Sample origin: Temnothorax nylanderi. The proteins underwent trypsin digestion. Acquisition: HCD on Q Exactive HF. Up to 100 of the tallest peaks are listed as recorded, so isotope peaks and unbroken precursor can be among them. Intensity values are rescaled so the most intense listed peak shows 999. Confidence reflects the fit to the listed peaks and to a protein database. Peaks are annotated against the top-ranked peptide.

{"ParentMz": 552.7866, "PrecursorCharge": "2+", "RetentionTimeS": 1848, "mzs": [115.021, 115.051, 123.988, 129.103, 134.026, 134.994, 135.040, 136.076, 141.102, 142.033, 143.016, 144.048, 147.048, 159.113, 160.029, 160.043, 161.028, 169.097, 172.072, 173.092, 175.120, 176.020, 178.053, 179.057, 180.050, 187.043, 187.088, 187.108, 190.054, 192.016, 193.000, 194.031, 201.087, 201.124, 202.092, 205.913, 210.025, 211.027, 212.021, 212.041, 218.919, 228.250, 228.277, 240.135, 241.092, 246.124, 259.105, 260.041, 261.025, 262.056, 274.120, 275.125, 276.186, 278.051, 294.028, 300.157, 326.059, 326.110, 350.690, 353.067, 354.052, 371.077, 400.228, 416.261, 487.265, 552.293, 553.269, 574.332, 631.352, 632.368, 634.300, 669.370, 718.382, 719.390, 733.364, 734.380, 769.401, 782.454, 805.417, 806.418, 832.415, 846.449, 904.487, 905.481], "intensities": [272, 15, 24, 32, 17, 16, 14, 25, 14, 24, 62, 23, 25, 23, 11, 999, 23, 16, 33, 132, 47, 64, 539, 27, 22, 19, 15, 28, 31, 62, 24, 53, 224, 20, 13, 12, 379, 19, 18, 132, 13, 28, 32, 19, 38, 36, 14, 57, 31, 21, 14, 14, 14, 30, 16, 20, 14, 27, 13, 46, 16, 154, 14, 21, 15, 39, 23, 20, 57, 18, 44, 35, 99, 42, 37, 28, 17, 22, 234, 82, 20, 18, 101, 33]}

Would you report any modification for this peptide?
No, none to report.

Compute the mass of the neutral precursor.
Taking the proton mass 1.00728 off the m/z and then multiplying by 2 gives 1103.559 Da.

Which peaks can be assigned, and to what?
173.092 -> a2, 175.120 -> y1, 201.087 -> b2, 202.092 -> b2 13C, 300.157 -> b3, 350.690 -> y8-H2O(2+), 416.261 -> y4, 574.332 -> y6, 631.352 -> y7, 718.382 -> y8, 719.390 -> y8 13C, 805.417 -> y9, 806.418 -> y9 13C, 904.487 -> y10

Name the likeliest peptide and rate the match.
1. AEVSSGSALGAR (0.99)